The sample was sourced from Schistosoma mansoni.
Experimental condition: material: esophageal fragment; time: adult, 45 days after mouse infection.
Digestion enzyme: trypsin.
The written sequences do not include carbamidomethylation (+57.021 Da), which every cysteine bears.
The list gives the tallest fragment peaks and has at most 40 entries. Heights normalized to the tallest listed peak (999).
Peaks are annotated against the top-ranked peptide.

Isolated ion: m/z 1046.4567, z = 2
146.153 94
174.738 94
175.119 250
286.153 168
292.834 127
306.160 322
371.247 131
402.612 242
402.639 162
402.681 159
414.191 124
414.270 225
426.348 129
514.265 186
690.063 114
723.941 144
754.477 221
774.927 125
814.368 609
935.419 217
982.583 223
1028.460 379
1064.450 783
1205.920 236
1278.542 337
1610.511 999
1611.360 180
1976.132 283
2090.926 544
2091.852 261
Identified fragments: 175.119 y1 | 286.153 b2 | 306.160 y2 | 514.265 b4 | 814.368 b7 | 935.419 y7 | 1028.460 b9 | 1064.450 y8 | 1278.542 y10
Sequence: REVEANDVDEIEEEEMR
Confidence in the match: 90%
Molecular formula: C83H134N24O37S; Calculated mass: 2090.9062 Da; Cleavages seen: 7 of 16; Organism: Schistosoma mansoni; Precursor neutral mass: 2090.899 Da